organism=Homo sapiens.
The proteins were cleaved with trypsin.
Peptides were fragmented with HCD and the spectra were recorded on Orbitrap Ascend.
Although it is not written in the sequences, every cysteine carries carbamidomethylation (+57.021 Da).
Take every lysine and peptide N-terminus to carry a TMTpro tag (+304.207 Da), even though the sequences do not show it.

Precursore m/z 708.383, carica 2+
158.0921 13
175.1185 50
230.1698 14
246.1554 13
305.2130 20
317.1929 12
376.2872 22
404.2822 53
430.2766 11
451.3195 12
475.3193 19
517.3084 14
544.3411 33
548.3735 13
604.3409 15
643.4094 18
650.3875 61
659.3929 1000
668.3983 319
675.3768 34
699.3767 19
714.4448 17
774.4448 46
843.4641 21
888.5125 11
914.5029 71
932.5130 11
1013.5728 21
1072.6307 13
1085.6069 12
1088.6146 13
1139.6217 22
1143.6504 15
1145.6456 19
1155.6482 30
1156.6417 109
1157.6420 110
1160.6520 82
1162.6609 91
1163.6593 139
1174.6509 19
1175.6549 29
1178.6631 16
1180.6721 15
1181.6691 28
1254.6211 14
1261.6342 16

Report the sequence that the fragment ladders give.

Charge 2+ and m/z 708.383 put the neutral mass of the precursor at 1414.751 Da.

y series from the C-terminal end, starting value H2O + H+ (19.018):
y1 175.1185: +156.1007 = R
y2 246.1554: +71.0369 = A
y3 317.1929: +71.0375 = A
y4 430.2766: +113.0837 = L/I
y5 517.3084: +87.0318 = S
y6 604.3409: +87.0325 = S
y7 675.3768: +71.0359 = A
y8 774.4448: +99.0680 = V
What is left from the last y ion to MH+: 641.31 = an unread stretch

The b series goes from the N-terminus, and its starting value is a proton (1.007):
b1 404.2822: +403.2749 = V with the terminal +304.21
b2 475.3193: +71.0371 = A

Between the cleavages of b 475.3193 and y 774.4448, by the precursor mass: 167.00 = S(+79.97)

Sequence matched: VAS[Phospho]VASSLAAR (theoretical mass 1414.751 Da). Note that the steps do not separate L from I.

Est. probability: 0.99
Assigned peaks:
158.0921: y1-NH3
175.1185: y1
246.1554: y2
305.2130: tag ion
317.1929: y3
376.2872: a1
404.2822: b1
430.2766: y4
475.3193: b2
517.3084: y5
544.3411: b3-H3PO4
604.3409: y6
643.4094: b4-H3PO4
659.3929: p-H3PO4²⁺
675.3768: y7
699.3767: p-H2O²⁺
714.4448: b5-H3PO4
774.4448: y8
843.4641: y9-H3PO4
888.5125: b7-H3PO4
914.5029: y10-H3PO4
1072.6307: b9-H3PO4